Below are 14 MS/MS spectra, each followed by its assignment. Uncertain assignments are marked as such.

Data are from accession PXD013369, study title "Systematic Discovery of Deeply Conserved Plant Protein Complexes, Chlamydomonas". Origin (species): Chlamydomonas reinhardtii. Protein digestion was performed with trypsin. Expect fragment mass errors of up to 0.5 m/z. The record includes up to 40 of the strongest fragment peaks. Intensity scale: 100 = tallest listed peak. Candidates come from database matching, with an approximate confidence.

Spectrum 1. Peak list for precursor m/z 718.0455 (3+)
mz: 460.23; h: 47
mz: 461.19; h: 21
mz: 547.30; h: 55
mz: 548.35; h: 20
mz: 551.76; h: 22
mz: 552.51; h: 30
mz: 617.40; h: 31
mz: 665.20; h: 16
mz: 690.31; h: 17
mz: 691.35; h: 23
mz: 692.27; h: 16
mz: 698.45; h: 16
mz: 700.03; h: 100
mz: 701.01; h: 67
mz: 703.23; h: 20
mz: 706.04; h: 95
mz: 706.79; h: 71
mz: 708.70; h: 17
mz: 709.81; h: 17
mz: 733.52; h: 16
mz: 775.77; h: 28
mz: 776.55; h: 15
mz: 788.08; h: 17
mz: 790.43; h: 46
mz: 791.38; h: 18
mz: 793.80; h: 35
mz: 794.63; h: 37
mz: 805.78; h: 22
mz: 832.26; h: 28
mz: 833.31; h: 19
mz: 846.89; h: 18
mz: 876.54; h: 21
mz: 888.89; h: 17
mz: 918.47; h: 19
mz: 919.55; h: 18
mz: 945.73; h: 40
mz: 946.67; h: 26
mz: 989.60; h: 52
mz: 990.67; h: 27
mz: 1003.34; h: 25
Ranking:
1) QYASEILAILMQGSVSNQAK with an M+1 precursor (probable)
Calculated mass: 2150.1042 Da; Cleavages seen: 8 of 19; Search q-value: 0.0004; Protein: Beta-catenin-like protein 1 N-terminal domain-containing protein (CHLRE_02g093300v5, A0A2K3E1E8)
Peak identities:
- y4, 460.23
- y5, 547.30
- y7, 733.52
- y8, 790.43
- y9, 918.47
- b8, 876.54
- b9, 989.60
- b10++, 551.76
- b11++, 617.40
- b19++ or y19-H2O++, 1003.34
- y5 M+1, 548.35
- y8 M+1, 791.38
- b9 M+1, 990.67

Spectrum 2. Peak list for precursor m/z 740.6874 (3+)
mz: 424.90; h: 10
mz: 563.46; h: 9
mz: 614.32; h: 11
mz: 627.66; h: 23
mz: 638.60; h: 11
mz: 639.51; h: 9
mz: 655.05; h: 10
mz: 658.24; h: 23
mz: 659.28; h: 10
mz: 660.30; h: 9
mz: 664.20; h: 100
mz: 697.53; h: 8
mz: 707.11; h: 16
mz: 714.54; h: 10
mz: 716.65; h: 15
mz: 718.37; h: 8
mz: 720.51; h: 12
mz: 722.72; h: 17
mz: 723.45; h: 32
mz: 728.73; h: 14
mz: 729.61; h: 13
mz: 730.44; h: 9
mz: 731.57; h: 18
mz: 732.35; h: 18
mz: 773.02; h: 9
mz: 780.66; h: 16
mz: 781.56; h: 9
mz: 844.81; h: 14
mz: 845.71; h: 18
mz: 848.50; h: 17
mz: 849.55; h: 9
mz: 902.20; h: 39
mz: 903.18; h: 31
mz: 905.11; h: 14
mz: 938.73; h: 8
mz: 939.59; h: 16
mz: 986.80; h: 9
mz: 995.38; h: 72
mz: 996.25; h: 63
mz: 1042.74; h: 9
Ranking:
1) TEWNEQRPGSWPHYYLR with an M+1 precursor (secure)
Calculated mass: 2218.0344 Da; Cleavages seen: 8 of 16; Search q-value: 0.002; Protein: Uncharacterized protein (CHLRE_09g396438v5, A0A2K3DEL6)
Peak identities:
- y4, 614.32
- y6, 848.50
- y6++, 424.90
- y10++, 638.60
- y11++, 716.65
- y12++, 780.66
- y13++, 844.81
- y14++, 902.20
- y15++, 995.38
- y6 M+1, 849.55

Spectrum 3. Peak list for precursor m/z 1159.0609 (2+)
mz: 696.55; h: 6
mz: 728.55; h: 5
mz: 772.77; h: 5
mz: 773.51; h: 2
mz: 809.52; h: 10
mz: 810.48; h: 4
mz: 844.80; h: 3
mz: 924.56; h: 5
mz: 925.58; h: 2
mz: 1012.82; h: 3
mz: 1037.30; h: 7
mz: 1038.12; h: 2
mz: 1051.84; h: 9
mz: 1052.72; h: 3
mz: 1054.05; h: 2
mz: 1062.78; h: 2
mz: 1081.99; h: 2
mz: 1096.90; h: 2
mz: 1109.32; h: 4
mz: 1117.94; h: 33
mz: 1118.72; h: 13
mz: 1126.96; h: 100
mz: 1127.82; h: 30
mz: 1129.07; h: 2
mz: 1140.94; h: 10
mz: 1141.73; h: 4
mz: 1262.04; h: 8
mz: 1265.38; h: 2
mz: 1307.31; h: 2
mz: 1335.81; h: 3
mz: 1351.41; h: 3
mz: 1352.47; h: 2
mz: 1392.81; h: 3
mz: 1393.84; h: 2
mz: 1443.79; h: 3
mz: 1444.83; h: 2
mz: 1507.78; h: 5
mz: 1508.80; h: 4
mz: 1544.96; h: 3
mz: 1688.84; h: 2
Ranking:
1) EVTLGFVDLM[+15.9949]RDDYVEKDR with an M+1 precursor (uncertain)
Peak identities:
- y6, 809.52
- y7, 924.56
- b12, 1392.81
- b13, 1507.78
- y6 M+1, 810.48
- y7 M+1, 925.58
- b12 M+1, 1393.84
- b13 M+1, 1508.80

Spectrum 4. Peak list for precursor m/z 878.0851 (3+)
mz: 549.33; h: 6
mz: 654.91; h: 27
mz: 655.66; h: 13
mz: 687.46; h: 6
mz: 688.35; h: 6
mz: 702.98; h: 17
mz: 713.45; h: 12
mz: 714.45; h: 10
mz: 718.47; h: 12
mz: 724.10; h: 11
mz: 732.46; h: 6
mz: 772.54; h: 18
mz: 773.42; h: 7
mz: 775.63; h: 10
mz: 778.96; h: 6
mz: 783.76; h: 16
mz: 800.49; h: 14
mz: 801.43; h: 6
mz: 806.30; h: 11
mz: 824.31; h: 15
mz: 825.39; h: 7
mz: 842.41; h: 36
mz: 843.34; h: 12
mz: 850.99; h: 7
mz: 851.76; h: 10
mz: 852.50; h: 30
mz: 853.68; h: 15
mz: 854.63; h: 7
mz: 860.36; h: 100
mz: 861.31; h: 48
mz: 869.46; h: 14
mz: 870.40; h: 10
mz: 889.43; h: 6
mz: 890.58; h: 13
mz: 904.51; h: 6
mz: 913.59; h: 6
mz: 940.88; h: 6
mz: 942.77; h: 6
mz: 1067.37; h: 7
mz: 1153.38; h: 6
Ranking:
1) QEEAAGGAAAGAGGEC[+57.0215]ELC[+57.0215]AKLARAGR with an M+1 precursor (outside chance)
Peak identities:
- y8, 842.41
- y12++, 702.98
- y15++, 824.31
- y16++, 860.36
- b11, 913.59
- y16-H2O++, 850.99
- b18-H2O++, 806.30
- y8 M+1, 843.34

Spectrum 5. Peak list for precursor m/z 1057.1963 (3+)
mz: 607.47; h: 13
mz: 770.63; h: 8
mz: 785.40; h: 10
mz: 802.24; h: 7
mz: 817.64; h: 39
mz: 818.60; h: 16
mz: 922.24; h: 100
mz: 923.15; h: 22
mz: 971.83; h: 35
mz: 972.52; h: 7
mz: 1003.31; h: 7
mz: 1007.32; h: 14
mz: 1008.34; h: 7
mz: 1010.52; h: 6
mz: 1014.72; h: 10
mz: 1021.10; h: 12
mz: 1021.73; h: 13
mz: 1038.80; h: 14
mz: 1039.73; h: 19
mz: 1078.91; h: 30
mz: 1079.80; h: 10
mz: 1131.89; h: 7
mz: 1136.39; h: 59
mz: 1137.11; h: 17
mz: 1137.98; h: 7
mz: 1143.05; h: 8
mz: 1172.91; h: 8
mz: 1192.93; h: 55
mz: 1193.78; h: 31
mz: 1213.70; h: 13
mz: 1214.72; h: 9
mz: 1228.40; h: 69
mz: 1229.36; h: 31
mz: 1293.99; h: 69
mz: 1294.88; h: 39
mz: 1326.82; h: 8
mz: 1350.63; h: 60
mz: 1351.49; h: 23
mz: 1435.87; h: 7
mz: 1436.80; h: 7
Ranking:
1) LGADIIMALDDVVPTTTN[+0.9840]DPARFEEATHR (uncertain)
2) LGADIIMALDDVVPTTTNDPARFEEATHR with an M+1 precursor (uncertain)
Protein: Queuine tRNA-ribosyltransferase catalytic subunit 1 (CHLRE_12g558400v5, A0A2K3D5N3)
Peak identities for the first candidate:
- y10, 1213.70
- y10++, 607.47
- y17++, 971.83
- y18++, 1021.73
- y19++, 1078.91
- y20++, 1136.39
- y21++, 1192.93
- y22++, 1228.40
- y23++, 1293.99
- y24++, 1350.63
- b8, 785.40
- b13, 1326.82

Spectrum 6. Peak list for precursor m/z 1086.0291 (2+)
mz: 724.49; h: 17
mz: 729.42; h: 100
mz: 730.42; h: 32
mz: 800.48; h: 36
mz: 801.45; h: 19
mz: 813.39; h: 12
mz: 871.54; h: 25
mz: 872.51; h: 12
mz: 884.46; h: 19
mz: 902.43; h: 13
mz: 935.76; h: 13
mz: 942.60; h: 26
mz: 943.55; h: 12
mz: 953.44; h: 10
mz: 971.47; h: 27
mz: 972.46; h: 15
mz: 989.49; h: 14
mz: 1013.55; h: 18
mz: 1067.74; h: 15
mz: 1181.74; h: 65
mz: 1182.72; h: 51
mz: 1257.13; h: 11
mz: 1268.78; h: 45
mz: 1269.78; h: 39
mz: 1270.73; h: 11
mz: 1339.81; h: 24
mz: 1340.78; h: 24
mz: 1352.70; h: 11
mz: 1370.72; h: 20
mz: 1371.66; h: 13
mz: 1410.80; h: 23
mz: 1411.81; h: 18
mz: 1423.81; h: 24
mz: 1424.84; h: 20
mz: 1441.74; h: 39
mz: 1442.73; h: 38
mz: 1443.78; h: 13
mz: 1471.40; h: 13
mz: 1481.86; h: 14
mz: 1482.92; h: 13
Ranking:
1) GSGGGGTSGAAAASPAAAAAPGETAVR with an M+1 precursor (probable)
Calculated mass: 2169.0410 Da; Cleavages seen: 9 of 26; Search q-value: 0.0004; Protein: PX domain-containing protein (CHLRE_10g462300v5, A0A2K3DBZ6)
Peak identities:
- y7, 729.42
- y8, 800.48
- y9, 871.54
- y10, 942.60
- y13, 1181.74
- y14, 1268.78
- y15, 1339.81
- y16, 1410.80
- y17, 1481.86
- b13, 902.43
- b14, 989.49
- b19, 1370.72
- b20, 1441.74
- b12-H2O, 813.39
- b13-H2O, 884.46
- b14-H2O, 971.47
- b19-H2O, 1352.70
- b20-H2O, 1423.81
- y11 or y25++, 1013.55
- y7 M+1, 730.42
- y8 M+1, 801.45
- y9 M+1, 872.51
- y10 M+1, 943.55
- b14-H2O M+1, 972.46
- y13 M+1, 1182.72
- y14 M+1, 1269.78
- y15 M+1, 1340.78
- b19 M+1, 1371.66
- y16 M+1, 1411.81
- b20-H2O M+1, 1424.84
- b20 M+1, 1442.73
- y17 M+1, 1482.92

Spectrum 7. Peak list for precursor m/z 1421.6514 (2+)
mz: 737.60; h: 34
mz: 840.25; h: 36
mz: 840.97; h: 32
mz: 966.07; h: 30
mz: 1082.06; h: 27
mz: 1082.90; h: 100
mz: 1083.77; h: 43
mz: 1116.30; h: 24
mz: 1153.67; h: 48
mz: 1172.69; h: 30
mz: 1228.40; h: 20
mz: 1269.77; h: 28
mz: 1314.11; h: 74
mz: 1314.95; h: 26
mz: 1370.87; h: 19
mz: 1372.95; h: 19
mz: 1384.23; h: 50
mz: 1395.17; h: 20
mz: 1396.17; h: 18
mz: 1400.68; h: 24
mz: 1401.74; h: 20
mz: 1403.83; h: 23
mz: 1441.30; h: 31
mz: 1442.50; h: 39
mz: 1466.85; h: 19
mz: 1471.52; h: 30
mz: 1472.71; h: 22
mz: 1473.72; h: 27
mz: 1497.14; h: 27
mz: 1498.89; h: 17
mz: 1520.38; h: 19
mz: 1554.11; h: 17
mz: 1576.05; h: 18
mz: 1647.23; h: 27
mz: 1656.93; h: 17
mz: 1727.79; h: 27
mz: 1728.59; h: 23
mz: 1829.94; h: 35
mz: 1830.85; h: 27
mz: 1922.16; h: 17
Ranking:
1) SKPADLPGSC[+57.0215]PFLAATSEC[+57.0215]PYGVTC[+57.0215]R with an M+1 precursor (uncertain)
Peak identities:
- y10, 1228.40
- y12, 1400.68
- y13, 1471.52
- b13, 1370.87
- b18, 1829.94
- y12 M+1, 1401.74
- y13 M+1, 1472.71
- b18 M+1, 1830.85

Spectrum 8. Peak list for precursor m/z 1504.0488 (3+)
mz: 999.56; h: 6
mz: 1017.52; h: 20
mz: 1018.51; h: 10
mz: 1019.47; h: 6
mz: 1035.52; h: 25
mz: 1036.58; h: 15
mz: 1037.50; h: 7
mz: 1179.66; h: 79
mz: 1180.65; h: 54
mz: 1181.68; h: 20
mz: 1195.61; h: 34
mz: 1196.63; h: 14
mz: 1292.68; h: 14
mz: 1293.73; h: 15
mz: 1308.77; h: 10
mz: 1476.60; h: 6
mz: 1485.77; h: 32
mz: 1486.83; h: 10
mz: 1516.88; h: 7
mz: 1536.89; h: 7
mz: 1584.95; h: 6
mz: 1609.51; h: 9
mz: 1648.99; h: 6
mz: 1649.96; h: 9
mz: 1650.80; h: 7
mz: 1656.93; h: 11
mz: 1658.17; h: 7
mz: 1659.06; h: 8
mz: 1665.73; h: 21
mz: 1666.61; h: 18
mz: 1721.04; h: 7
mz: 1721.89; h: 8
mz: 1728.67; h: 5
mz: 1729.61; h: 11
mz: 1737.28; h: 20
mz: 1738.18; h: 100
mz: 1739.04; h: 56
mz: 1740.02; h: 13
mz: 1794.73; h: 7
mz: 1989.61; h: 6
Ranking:
1) M[+15.9949]FETFSYLPPLTDEQIAAQVDYIVAN[+0.9840]GWIPC[+57.0215]LEFAEADK with an M+1 precursor (uncertain)
Peak identities:
- y10, 1179.66
- y11, 1292.68
- y26++, 1476.60
- y31++, 1738.18
- b8, 1035.52
- b28++, 1609.51
- b29++, 1665.73
- b8-H2O, 1017.52
- b29-H2O++, 1656.93
- b8-H2O M+1, 1018.51
- b8 M+1, 1036.58
- y10 M+1, 1180.65

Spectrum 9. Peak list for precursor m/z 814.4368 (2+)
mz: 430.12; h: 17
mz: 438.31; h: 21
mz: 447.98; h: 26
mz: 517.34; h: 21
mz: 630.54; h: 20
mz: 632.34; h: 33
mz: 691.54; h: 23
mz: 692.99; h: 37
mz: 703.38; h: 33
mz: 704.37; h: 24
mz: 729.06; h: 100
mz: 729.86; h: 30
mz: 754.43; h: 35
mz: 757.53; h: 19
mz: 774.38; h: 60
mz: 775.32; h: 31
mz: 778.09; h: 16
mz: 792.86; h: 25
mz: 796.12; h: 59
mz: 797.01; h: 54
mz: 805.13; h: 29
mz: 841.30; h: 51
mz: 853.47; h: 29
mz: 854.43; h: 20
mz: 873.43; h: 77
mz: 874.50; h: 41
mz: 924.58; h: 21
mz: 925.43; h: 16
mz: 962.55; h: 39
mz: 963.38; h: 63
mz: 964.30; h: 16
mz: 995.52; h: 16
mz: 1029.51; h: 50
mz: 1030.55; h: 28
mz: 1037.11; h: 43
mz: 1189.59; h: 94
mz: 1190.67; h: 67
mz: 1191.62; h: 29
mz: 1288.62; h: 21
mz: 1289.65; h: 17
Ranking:
1) LGPAVC[+57.0215]GVVAADLQTR with an M+1 precursor (secure)
Calculated mass: 1625.8559 Da; Cleavages seen: 10 of 15; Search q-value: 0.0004; Protein: Uncharacterized protein (CHLRE_04g217904v5, A0A2K3DTE5)
Peak identities:
- y4, 517.34
- y5, 632.34
- y6, 703.38
- y7, 774.38
- y8, 873.43
- y10, 1029.51
- y11, 1189.59
- y12, 1288.62
- y14++, 729.06
- y15++, 757.53
- b5, 438.31
- b8, 754.43
- b9, 853.47
- b10, 924.58
- b11, 995.52
- p-H2O++, 805.13
- y7 M+1, 775.32
- b9 M+1, 854.43
- y8 M+1, 874.50
- b10 M+1, 925.43
- y10 M+1, 1030.55
- y11 M+1, 1190.67
- y12 M+1, 1289.65

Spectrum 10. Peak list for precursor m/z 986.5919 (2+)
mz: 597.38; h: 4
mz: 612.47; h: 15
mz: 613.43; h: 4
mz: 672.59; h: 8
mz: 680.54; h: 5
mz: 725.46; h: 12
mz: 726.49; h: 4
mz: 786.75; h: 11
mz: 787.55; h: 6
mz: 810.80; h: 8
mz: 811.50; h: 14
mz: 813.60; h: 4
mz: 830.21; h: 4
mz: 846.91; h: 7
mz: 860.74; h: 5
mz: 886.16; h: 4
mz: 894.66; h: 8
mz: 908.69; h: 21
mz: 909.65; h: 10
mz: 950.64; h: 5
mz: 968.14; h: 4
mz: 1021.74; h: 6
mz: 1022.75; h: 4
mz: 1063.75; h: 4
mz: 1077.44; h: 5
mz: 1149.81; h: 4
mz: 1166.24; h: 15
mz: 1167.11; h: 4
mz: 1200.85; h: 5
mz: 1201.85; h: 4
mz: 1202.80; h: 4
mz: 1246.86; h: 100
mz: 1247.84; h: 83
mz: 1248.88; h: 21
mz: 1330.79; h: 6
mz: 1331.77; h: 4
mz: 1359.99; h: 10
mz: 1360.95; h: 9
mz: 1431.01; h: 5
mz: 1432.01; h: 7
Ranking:
1) ALEVQALPGALPAQLVRPK with an M+1 precursor (probable)
Calculated mass: 1970.1677 Da; Cleavages seen: 7 of 18; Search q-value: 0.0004; Protein: 6-phosphogluconolactonase (CHLRE_01g034400v5, A0A2K3E6Y0)
Peak identities:
- y7, 811.50
- y8, 908.69
- y9, 1021.74
- y11, 1149.81
- y12, 1246.86
- y13, 1359.99
- y13++, 680.54
- y14, 1431.01
- b7, 725.46
- b10, 950.64
- b11, 1063.75
- b6 or y5, 612.47
- b7 M+1, 726.49
- y8 M+1, 909.65
- y9 M+1, 1022.75
- y12 M+1, 1247.84
- y13 M+1, 1360.95

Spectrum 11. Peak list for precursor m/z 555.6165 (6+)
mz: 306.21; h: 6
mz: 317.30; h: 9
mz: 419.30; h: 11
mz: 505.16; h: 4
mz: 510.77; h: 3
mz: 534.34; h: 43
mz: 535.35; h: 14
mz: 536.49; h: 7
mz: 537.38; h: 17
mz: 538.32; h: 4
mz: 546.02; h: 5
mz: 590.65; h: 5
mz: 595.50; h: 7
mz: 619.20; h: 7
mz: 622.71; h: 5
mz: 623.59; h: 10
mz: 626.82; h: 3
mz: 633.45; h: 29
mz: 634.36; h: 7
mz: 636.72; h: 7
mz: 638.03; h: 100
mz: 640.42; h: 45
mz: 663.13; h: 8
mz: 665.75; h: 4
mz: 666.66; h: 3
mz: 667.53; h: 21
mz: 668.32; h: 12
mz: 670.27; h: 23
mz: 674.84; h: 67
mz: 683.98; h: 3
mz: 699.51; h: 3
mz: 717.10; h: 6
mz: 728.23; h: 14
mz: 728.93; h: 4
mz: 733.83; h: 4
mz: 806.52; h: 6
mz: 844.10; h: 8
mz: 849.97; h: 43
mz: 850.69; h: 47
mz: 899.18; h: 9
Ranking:
1) MSGGDHLHSGTVVGKLEGEREVTLGFVDLMR with an M+2 precursor (uncertain)
Peak identities:
- y2, 306.21
- y3, 419.30
- y4, 534.34
- y5, 633.45
- y5++, 317.30
- b25+++, 849.97
- b26+++, 899.18
- a7, 670.27
- y4 M+1, 535.35
- y5 M+1, 634.36

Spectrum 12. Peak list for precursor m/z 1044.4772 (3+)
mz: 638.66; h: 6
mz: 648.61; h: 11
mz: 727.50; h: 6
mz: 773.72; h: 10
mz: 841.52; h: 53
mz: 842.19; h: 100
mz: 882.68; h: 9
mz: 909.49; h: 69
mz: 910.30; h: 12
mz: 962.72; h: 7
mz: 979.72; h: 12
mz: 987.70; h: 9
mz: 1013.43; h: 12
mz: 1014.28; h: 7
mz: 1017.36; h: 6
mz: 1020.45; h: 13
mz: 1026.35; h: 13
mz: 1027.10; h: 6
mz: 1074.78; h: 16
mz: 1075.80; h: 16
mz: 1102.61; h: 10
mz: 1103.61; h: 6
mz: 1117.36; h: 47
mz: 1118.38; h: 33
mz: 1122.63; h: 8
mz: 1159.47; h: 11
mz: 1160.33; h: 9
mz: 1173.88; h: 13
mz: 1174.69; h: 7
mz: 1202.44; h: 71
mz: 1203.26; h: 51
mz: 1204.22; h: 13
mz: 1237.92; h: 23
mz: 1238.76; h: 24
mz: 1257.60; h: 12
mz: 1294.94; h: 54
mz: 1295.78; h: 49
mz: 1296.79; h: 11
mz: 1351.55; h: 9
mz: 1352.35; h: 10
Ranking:
1) ALDEINAGIC[+57.0215]DGMTYEGIADKYPDEAAAR with an M+2 precursor (probable)
Calculated mass: 3128.4067 Da; Cleavages seen: 9 of 28; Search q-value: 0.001; Protein: 6-phosphofructo-2-kinase domain-containing protein (CHLRE_16g691888v5, A0A2K3CWA5)
Peak identities:
- y9, 1020.45
- y18++, 979.72
- y20++, 1117.36
- y21++, 1173.88
- y22++, 1202.44
- y23++, 1237.92
- y24++, 1294.94
- y25++, 1351.55
- b7, 727.50
- b18++, 962.72

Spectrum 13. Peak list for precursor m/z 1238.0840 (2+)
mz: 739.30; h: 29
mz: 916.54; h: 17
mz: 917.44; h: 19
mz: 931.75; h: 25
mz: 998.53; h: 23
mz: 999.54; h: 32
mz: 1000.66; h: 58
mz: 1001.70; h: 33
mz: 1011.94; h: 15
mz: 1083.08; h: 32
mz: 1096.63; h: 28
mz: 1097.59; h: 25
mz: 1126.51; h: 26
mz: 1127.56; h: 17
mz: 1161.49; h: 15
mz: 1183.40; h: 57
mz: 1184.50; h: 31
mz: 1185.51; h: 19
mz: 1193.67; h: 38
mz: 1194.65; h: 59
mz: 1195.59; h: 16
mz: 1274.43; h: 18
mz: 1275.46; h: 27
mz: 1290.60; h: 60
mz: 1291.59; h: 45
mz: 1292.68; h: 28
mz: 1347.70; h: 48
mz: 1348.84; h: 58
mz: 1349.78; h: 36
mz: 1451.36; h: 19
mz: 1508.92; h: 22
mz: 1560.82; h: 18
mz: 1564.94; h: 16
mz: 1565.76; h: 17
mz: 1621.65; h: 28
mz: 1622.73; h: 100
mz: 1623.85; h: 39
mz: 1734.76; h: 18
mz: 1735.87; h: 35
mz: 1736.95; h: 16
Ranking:
1) FYYHQLGGC[+57.0215]GPPPPTC[+57.0215]GPNVVR with an M+2 precursor (secure)
Calculated mass: 2472.1467 Da; Cleavages seen: 9 of 21; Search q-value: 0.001; Protein: 4-alpha-glucanotransferase (CHLRE_02g095126v5, A0A2K3E1T5)
Peak identities:
- y9, 999.54
- y10, 1096.63
- y11, 1193.67
- y12, 1290.60
- y13, 1347.70
- y15, 1564.94
- y16, 1621.65
- y17, 1734.76
- y19++, 1000.66
- b5, 739.30
- b9, 1126.51
- b10, 1183.40
- b9 M+1, 1127.56
- b10 M+1, 1184.50
- y12 M+1, 1291.59
- y15 M+1, 1565.76

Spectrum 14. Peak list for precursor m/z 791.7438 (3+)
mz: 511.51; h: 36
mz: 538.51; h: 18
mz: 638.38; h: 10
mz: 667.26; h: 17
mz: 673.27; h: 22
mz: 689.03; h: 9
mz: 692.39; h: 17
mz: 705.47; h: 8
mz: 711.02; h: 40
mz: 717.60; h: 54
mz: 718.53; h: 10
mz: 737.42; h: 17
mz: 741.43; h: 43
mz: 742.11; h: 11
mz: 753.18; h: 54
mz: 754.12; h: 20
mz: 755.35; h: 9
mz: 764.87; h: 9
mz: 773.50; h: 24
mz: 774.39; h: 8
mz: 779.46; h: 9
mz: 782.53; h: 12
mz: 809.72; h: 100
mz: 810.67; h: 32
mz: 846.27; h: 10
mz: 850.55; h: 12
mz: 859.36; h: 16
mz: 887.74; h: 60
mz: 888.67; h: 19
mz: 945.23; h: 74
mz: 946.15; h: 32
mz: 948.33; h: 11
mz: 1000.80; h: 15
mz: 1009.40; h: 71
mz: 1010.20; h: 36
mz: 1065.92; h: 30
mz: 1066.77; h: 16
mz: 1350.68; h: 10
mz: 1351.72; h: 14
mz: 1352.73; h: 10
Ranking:
1) ELIQDGVIAGGMIPKIEC[+57.0215]C[+57.0215]IR with an M+1 precursor (secure)
Calculated mass: 2371.2062 Da; Cleavages seen: 9 of 20; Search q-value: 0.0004; Protein: acetylglutamate kinase (CHLRE_01g015000v5, A8HPI1)
Peak identities:
- y8++, 538.51
- y12++, 717.60
- y13++, 753.18
- y14++, 809.72
- y15++, 859.36
- y16++, 887.74
- y17++, 945.23
- y18++, 1009.40
- y18+++, 673.27
- y19++, 1065.92
- y19+++, 711.02
- b6-H2O, 638.38
- y11++ or b14-H2O++, 689.03
- y5 or b7-H2O, 737.42